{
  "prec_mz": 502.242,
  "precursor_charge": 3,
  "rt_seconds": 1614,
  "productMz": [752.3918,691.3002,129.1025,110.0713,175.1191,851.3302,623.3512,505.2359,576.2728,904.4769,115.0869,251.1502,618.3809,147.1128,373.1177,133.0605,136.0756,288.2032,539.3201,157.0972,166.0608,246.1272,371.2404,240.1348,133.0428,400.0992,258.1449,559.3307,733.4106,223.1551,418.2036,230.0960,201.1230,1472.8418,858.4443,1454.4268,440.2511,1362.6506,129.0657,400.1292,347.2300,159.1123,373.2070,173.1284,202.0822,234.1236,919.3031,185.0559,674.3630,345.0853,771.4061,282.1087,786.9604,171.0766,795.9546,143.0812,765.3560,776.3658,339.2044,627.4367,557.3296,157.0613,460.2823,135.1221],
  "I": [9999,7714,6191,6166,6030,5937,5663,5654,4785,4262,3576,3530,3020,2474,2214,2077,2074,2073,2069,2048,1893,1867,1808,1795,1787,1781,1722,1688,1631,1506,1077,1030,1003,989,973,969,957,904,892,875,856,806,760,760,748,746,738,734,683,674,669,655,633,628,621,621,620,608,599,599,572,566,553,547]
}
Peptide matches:
* EKLSVPC[Carbamidomethyl]DASNER, near certain
Chemical formula: C60H101N19O24S
Calculated mass: 1503.6988 Da
Share of listed intensity explained: 32%
Cleavages seen: 8 of 12
Taxon: Schistosoma mansoni
Ion assignments: immonium C(cam) at 133.0428; y1 at 175.1191; b2-H2O at 240.1348; b2 at 258.1449; PC[Carbamidomethyl]D internal at 373.1177; y3 at 418.2036; b4-H2O at 440.2511; y4 at 505.2359; b5-H2O at 539.3201; b5 at 557.3296; y5 at 576.2728; y6 at 691.3002; y7 at 851.3302

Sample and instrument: The sample originates from Schistosoma mansoni. The sample: material: esophageal fragment; time: adult, 45 days after mouse infection. Protein digestion was performed with trypsin.